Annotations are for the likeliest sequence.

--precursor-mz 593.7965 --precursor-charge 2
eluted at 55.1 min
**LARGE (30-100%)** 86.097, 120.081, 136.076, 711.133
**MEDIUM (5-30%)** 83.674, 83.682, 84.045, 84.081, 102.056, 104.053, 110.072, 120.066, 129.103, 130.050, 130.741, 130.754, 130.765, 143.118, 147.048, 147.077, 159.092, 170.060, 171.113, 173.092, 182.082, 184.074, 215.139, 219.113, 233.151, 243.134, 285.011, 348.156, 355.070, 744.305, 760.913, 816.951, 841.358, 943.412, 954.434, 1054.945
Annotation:
| m/z | ion |
|---|---|
| 120.066 | y1 |
| 233.151 | y2 |
| 171.113 | b2 |
| 744.305 | b7 |
| 841.358 | b8 |
| 954.434 | b9 |
| 102.056 | y1-H2O |
| 215.139 | y2-H2O |
| 143.118 | a2 |
| 84.045 | imm. E-H2O |
| 86.097 | imm. L/I |
Peptide matches:
1. VAEAEDEPLLT | 99%
Mods: none | Chemical formula: C51H83N11O21 | Intensity explained: 35% | Observed mass: 1185.578 Da

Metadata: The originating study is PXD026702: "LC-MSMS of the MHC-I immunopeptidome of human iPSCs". Organism(s): Homo sapiens. Sample conditions: strain: Fibro-iPSC; material: cells; treatment: untreated; extract: MHC class I immunoprecipitation (W6/32). Protease: none. The instrument used was Q Exactive HF.